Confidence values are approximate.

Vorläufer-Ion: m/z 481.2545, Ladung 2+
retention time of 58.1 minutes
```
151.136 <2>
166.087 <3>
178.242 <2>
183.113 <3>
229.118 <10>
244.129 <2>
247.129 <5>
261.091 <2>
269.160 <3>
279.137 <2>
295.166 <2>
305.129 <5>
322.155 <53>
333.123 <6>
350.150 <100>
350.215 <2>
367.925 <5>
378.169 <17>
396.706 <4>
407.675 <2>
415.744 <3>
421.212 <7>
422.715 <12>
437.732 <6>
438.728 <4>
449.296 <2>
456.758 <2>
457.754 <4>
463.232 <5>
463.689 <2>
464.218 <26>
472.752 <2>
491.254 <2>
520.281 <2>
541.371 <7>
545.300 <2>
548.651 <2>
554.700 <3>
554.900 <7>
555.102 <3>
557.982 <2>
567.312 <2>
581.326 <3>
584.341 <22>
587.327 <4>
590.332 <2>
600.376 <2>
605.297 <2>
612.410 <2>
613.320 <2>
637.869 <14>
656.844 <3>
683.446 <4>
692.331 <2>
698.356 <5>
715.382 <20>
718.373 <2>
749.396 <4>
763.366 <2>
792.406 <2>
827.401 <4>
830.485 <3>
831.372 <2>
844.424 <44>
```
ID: VVASNIMEV 98%
Mods: none | Chemical formula: C41H72N10O14S | Monoisotopic mass: 960.4950 Da | Error: -0.6 ppm | Matched intensity: 28% | Bonds covered: 7 of 8 | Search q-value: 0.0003 | Source protein: 6-phosphofructo-2-kinase/fructose-2,6-bisphosphatase 3 (PFKFB3, Q16875) | Organism: Homo sapiens | Precursor neutral mass: 960.494 Da | Order taken from the database: none
Marked peaks: y2-H2O 229.118, y2 247.129, y3 378.169, y4 491.254, b6-NH3 567.312, b6 584.341, y5 605.297, y6 692.331, b7-NH3 698.356, b7 715.382, y7 763.366, b8-NH3 827.401, b8 844.424

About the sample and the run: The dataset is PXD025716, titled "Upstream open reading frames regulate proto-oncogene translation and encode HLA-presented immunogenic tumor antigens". The sample was prepared from Homo sapiens. Conditions of this sample: material: CD34-enriched hematopoietic progenitor cells from mobilized blood; clinical group: benign (no hematological malignancy); extract: HLA class I peptides (W6/32 immunoaffinity); method: nano-LC-MS/MS, Orbitrap Fusion Lumos, CID, positive. Sample preparation did not include digestion with a protease. Which fragmentation method? CID.